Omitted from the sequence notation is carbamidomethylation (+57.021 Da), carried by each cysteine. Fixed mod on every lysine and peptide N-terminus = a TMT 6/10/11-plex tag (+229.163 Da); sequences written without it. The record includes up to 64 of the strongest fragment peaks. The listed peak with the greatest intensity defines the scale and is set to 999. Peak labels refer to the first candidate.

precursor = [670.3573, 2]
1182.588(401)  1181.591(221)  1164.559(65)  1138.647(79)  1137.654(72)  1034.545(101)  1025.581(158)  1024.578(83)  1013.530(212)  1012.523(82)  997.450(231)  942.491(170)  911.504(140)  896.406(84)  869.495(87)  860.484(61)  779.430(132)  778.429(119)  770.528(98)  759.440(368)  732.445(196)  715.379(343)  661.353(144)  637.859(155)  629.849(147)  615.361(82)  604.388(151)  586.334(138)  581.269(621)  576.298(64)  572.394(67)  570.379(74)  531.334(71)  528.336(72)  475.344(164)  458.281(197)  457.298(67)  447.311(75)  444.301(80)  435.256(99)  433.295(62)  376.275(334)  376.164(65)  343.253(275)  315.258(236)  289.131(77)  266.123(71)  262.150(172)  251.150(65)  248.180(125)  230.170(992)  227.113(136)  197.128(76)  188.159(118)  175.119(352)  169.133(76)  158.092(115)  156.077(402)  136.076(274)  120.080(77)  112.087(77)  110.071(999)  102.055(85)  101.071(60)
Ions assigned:
imm R-NH3: 112.087
y1-NH3: 158.092
y1: 175.119
cleaved tag: 230.170
y2-NH3: 289.131
a1: 315.258
b1: 343.253
y3-NH3: 376.164
b2: 444.301
b3: 531.334
y5: 581.269
p-H2O 2+: 661.353
b5: 759.440
b6: 860.484
y8: 896.406
y9: 997.450
b8: 1034.545
Best candidate: ITSLDTSSMR (confidence 0.99)
Mods: only the fixed ones
Formula: C52[13C]4H99N14[15N]O20S
Calculated mass: 1338.7016 Da
Precursor mass error: -1.2 ppm
Cleavages seen: 7 of 9
Measured neutral mass: 1338.700 Da
Stretches of unproven order: L4-D5

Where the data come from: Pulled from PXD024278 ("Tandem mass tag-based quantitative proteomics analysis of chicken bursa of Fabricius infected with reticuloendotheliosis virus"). The specimen is from Gallus gallus. Bursa ground in liquid nitrogen, TCA/acetone precipitation, SDS lysis, trypsin digestion, TMT labelling and pooling, high-pH reversed-phase fractionation into 6 fractions; nanoLC (EASY-nLC 1000) Q Exactive Plus DDA. Sample conditions: strain: specific-pathogen-free chicken; material: bursa of Fabricius; fraction: 5. Digestion of the proteins employed trypsin. Peptides were fragmented with HCD and the spectra were recorded on Q Exactive Plus.